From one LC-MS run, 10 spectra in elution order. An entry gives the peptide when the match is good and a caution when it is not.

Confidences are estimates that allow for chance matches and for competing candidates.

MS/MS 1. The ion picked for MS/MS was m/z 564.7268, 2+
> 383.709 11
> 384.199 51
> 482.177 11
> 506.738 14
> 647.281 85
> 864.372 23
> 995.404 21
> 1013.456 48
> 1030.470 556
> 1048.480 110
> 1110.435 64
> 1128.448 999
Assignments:
y5 647.281
b4 482.177
b7 864.372
b8 995.404
b4-98 384.199
b7-98^2 383.709
prec 1128.448
Shortlist:
* RSAS[Phospho]PERMD [70%]
* RS[Phospho]ASPERMD [20%]
Protein: Serine/arginine-rich splicing factor 7 (SRSF7, Q16629) | Taxon: Homo sapiens

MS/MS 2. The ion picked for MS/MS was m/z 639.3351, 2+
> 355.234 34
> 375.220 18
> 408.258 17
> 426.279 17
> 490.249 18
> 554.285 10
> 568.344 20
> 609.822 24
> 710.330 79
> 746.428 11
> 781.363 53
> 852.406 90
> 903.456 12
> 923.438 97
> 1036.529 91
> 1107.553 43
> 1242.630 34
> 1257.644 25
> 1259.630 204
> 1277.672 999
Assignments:
y3 375.220
y4 490.249
y6 710.330
y7 781.363
y8 852.406
y9 923.438
y10 1036.529
y11 1107.553
y11^2 554.285
b3 355.234
b4 426.279
b6 568.344
b9 903.456
b4-18 408.258
prec 1277.672
Shortlist:
* [Acetyl]-KALAAAGYDVEK [90%]
Formula: C57H92N14O19 | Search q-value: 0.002

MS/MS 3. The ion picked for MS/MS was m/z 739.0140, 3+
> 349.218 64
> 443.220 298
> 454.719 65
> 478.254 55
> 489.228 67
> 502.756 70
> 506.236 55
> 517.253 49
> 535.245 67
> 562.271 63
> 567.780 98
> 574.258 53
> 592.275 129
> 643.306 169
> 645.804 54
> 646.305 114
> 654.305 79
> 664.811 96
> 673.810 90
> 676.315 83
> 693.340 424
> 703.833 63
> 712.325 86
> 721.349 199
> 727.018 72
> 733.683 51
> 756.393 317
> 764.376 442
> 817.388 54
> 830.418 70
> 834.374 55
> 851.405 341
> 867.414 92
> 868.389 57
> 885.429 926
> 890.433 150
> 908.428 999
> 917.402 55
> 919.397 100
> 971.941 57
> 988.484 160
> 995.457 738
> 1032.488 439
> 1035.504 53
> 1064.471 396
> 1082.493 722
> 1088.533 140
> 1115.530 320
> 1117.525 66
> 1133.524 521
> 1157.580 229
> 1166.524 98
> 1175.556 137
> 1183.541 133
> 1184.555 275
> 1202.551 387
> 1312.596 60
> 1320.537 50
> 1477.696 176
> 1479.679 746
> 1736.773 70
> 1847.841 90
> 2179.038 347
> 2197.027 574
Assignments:
y4 478.254
y6 693.340
y7 764.376
y8 851.405
y9 908.428
y9^2 454.719
y10 995.457
y11 1082.493
y12 1183.541
y12^2 592.275
b6 643.306
b7 756.393
b8 885.429
b8^2 443.220
b9 1032.488
b12^2 654.305
y5-17 562.271
y6-17 676.315
y8-17 834.374
y9-18 890.433
y10-18^2 489.228
y11-18 1064.471
y12-17 1166.524
y13-18 1312.596
y19-17^2 971.941
b8-18 867.414
b8-17 868.389
b10-18 1115.530
b11-18 1202.551
b12-17^2 645.804
b13-18^2 673.810
Shortlist:
* [Delta:H(2)C(2)]-TKSENGLEFTSSGSANTETTK [35%]
* anything else [65%]

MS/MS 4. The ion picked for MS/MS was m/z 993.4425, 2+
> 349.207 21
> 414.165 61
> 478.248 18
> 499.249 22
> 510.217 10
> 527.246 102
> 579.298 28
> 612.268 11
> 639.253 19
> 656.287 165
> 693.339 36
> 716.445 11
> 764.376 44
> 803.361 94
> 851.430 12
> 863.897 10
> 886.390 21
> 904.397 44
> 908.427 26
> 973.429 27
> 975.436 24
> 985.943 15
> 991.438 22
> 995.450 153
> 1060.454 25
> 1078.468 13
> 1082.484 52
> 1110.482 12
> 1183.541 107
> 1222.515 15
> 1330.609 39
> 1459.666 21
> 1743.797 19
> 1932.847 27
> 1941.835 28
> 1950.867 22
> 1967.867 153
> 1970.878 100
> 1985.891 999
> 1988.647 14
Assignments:
y3 349.207
y4 478.248
y5 579.298
y6 693.339
y7 764.376
y9 908.427
y10 995.450
y11 1082.484
y12 1183.541
y13 1330.609
y14 1459.666
y17 1743.797
b4 414.165
b5 527.246
b6 656.287
b7 803.361
b8 904.397
b9 991.438
b10 1078.468
b12 1222.515
y17-17^2 863.897
b5-17 510.217
b6-17 639.253
b8-18 886.390
b9-18 973.429
b10-18 1060.454
a5 499.249
prec 1985.891
Shortlist:
* [Delta:H(2)C(2)]-SENGLEFTSSGSANTETTK [85%]
* anything else [15%]
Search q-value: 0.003 | Protein: Non-selective voltage-gated ion channel VDAC1 (VDAC1, P21796) | Taxon: Homo sapiens

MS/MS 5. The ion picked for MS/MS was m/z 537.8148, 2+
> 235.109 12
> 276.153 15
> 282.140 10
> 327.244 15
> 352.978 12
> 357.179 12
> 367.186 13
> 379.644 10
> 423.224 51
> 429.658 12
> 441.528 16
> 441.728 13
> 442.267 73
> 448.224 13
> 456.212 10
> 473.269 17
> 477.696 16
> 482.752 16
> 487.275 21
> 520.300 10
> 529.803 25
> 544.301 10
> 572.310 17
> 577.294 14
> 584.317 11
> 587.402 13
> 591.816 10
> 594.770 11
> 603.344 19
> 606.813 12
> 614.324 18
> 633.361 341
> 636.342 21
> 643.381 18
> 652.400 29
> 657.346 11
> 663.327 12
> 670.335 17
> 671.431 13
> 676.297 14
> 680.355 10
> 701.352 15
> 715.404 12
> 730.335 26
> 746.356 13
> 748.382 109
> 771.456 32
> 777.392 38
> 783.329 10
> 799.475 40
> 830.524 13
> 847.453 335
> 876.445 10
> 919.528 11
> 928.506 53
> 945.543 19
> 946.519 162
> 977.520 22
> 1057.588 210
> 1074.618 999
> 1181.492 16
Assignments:
y2 276.153
y3 423.224
y5 633.361
y6 748.382
y7 847.453
y8 946.519
b3 327.244
b4 442.267
b6 652.400
b7 799.475
b8 928.506
prec 1074.618
Shortlist:
* KVVN[Deamidated]PLFEK [99%]
Formula: C51H83N11O14 | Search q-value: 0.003 | Protein: Large ribosomal subunit protein eL8 (RPL7A, P62424) | Taxon: Homo sapiens

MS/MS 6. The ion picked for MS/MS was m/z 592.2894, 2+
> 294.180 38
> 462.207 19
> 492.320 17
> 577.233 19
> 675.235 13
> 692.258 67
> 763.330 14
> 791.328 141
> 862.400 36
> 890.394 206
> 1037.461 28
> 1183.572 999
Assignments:
y2 294.180
y4 492.320
b3 462.207
b4 577.233
b5 692.258
b6 791.328
b7 890.394
b8 1037.461
b5-17 675.235
a6 763.330
a7 862.400
prec 1183.572
Shortlist:
* RW[Trp->Kynurenin]DDDVVFK [85%]
* anything else [15%]
Formula: C53H78N14O17 | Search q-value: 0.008

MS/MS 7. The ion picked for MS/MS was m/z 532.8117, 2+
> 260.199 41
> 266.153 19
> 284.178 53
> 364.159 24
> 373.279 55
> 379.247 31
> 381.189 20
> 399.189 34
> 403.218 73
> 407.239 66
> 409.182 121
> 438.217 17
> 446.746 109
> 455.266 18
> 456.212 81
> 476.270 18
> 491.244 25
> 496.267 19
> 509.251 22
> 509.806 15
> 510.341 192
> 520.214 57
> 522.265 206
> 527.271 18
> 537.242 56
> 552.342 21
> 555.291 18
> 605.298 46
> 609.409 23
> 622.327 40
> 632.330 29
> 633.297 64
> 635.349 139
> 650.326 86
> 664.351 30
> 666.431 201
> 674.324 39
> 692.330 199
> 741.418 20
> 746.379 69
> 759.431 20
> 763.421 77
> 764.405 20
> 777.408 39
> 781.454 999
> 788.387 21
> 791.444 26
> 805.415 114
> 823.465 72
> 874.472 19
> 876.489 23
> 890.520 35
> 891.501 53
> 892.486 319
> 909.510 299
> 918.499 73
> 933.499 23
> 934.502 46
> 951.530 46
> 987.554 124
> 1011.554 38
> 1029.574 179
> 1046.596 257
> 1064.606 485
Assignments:
y2 260.199
y3 373.279
y4 510.341
y5 609.409
y6 666.431
y7 781.454
y8 909.510
y8^2 455.266
b3 399.189
b4 456.212
b6 692.330
b7 805.415
b7^2 403.218
b8 918.499
y8-18 891.501
y8-17 892.486
y8-17^2 446.746
b2-18 266.153
b6-18 674.324
b7-17 788.387
prec 1064.606
int(GVHI) 407.239
int(DGVH) 409.182
Shortlist:
* [Acetyl]-LQDGVHIIK [90%]
Formula: C48H81N13O14 | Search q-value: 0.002 | Protein: Probable U3 small nucleolar RNA-associated protein 11 (UTP11, Q9Y3A2) | Taxon: Homo sapiens

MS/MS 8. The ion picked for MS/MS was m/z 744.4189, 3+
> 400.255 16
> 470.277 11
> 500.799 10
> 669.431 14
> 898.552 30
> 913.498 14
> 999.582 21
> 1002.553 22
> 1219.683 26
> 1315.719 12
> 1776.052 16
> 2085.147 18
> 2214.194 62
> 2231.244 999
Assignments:
y4 400.255
y6 669.431
y8 898.552
y9 999.582
y11 1219.683
y19^2 1002.553
b9 913.498
b20 2085.147
b13-18 1315.719
prec 2231.244
Shortlist:
* KVNNSSLIGVGYTQTLRPGVK [90%]
Formula: C98H167N29O30 | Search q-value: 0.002 | Protein: Non-selective voltage-gated ion channel VDAC2 (VDAC2, P45880) | Taxon: Homo sapiens

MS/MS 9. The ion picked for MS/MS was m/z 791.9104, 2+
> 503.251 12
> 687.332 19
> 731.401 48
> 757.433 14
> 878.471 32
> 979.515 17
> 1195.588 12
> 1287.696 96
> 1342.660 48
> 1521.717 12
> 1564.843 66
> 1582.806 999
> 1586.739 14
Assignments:
y7 731.401
y8 878.471
y9 979.515
y11 1195.588
y12 1342.660
b4 503.251
b6-18 687.332
prec 1582.806
Shortlist:
* [Delta:H(2)C(2)]-LTFDTTFSPNTGKK [40%]
* anything else [60%]

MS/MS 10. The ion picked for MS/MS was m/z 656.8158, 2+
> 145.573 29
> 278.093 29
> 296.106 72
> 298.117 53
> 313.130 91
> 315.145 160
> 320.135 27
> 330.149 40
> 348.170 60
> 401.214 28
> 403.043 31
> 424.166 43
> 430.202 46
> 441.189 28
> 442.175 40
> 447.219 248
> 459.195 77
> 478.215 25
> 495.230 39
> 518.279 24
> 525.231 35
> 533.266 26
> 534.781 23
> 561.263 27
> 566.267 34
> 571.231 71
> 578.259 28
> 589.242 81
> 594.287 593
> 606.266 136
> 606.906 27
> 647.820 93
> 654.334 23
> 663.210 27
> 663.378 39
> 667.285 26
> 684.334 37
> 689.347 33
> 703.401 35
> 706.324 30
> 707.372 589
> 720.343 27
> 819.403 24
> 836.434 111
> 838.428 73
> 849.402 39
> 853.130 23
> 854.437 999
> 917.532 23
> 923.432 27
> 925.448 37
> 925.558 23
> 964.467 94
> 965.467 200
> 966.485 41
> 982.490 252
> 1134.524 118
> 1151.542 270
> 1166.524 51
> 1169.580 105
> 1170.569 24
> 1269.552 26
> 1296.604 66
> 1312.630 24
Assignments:
y4 447.219
y5 594.287
y6 707.372
y7 854.437
y8 982.490
b4 459.195
b5 606.266
b10 1166.524
y8-17 965.467
y9-17 1151.542
b3-18 313.130
b4-18 441.189
b4-17 442.175
b5-17 589.242
prec 1312.630
int(WQ) 315.145
Shortlist:
* GSWQFLFN[Deamidated]GQK [85%]
* GSWQFLFNGQ[Deamidated]K [10%]
Formula: C62H85N15O17 | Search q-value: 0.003 | Protein: UL16-binding protein 1 (ULBP1, Q9BZM6) | Taxon: Homo sapiens

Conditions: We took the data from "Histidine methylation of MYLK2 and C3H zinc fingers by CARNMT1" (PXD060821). Species listed for the study: Caenorhabditis elegans and Homo sapiens. The sample: strain: Flp-In T-REx 293 (HEK293-derived). The protease here was trypsin. The data come from timsTOF Pro.